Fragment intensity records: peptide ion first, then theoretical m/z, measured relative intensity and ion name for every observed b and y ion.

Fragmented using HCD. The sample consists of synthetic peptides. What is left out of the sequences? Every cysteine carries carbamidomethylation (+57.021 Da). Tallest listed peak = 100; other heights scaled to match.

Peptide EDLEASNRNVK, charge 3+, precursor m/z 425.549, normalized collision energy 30
394.722 <100> y7 2+ / 459.244 <80> y8 2+
359.204 <30> y6 2+ / 515.786 <27> y9 2+
147.113 <21> y1 / 717.400 <18> y6
788.437 <18> y7 / 573.299 <8> y10 2+
630.368 <7> y5 / 917.480 <7> y8
245.077 <5> b2 / 246.181 <4> y2
315.688 <4> y5 2+ / 358.161 <3> b3
360.224 <2> y3

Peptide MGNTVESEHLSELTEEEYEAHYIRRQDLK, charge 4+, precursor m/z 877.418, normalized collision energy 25
1002.130 <100> b25 3+ / 1125.874 <95> y28 3+
1035.170 <62> y25 3+ / 1040.508 <38> y16 2+
1068.853 <38> y26 3+ / 1106.867 <33> y27 3+
989.984 <29> y15 2+ / 189.069 <24> b2
925.463 <24> y14 2+ / 959.133 <24> y23 3+
1120.853 <24> b28 3+ / 1205.088 <24> y19 2+
303.112 <19> b3 / 404.160 <19> b4
887.109 <19> y21 3+ / 1097.050 <19> y17 2+
503.228 <14> b5 / 796.421 <14> y12 2+
860.942 <14> y13 2+ / 260.197 <10> y2
650.368 <10> y10 2+ / 657.785 <10> b12 2+
694.008 <10> y16 3+ / 714.327 <10> b13 2+
764.851 <10> b14 2+ / 1083.158 <10> b27 3+
1161.572 <10> y18 2+ / 1261.630 <10> y20 2+
731.703 <5> y17 3+ / 930.123 <5> y22 3+

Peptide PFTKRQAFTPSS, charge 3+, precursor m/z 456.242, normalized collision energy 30
539.296 <100> b9 2+ / 106.050 <63> y1
245.128 <19> b2 / 488.772 <16> b8 2+
290.135 <14> y3 / 631.338 <12> b11 2+
193.082 <8> y2 / 587.822 <8> b10 2+
415.238 <6> b7 2+ / 346.176 <5> b3
976.536 <4> b8 / 1077.584 <4> b9
829.468 <3> b7 / 379.719 <1> b6 2+
474.271 <1> b4 / 635.333 <1> y11 2+

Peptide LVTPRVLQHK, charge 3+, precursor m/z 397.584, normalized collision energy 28
489.796 <100> y8 2+ / 539.330 <54> y9 2+
439.272 <19> y7 2+ / 213.160 <13> b2
147.113 <12> y1 / 284.172 <11> y2
877.537 <5> y7 / 567.361 <4> b5
666.430 <2> b6 / 412.230 <1> y3

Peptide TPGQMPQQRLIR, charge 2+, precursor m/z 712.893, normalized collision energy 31
175.119 <100> y1 / 662.369 <57> y11 2+
613.843 <41> y10 2+ / 1250.667 <38> b11
384.188 <27> b4 / 910.558 <21> y7
455.783 <17> y7 2+ / 515.228 <16> b5
401.287 <13> y3 / 199.108 <12> b2
521.303 <12> y8 2+ / 625.837 <10> b11 2+
585.332 <9> y9 2+ / 288.203 <8> y2
569.295 <8> b10 2+ / 1041.599 <6> y8
1137.583 <5> b10 / 1226.679 <5> y10
256.129 <4> b3 / 740.340 <3> b7

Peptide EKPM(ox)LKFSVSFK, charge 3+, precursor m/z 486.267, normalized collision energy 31
600.328 <100> y10 2+ / 714.382 <23> y6
147.113 <19> y1 / 567.314 <19> y5
381.213 <14> y3 / 294.181 <13> y2
551.802 <9> y9 2+ / 955.561 <9> y8
842.477 <7> y7 / 421.742 <3> y7 2+
478.284 <3> y8 2+ / 615.317 <3> b5
664.376 <3> y11 2+ / 357.695 <2> y6 2+
655.844 <2> b11 2+

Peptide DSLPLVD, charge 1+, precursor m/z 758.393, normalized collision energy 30
443.250 <100> y4 / 413.203 <13> b4
526.287 <11> b5 / 625.356 <9> b6
233.113 <6> y2 / 316.150 <4> b3
556.334 <4> y5 / 346.197 <2> y3

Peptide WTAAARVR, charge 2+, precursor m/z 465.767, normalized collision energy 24
643.400 <100> y6 / 175.119 <80> y1
372.727 <52> y7 2+ / 756.415 <46> b7
288.134 <43> b2 / 744.448 <41> y7
322.204 <37> y6 2+ / 572.363 <29> y5
501.326 <18> y4 / 657.347 <18> b6
274.187 <16> y2 / 286.685 <7> y5 2+
359.171 <7> b3 / 430.208 <5> b4
430.288 <5> y3 / 251.166 <3> y4 2+

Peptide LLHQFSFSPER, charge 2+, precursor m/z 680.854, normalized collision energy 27
567.770 <100> y9 2+ / 869.415 <29> y7
997.474 <28> y8 / 364.234 <24> b3
722.347 <16> y6 / 492.293 <10> b4
624.312 <9> y10 2+ / 401.214 <6> y3
488.246 <6> y4 / 1134.533 <6> y9
635.315 <5> y5 / 639.361 <5> b5
175.119 <4> y1 / 227.175 <2> b2
726.393 <2> b6 / 960.494 <2> b8
499.241 <1> y8 2+ / 873.462 <1> b7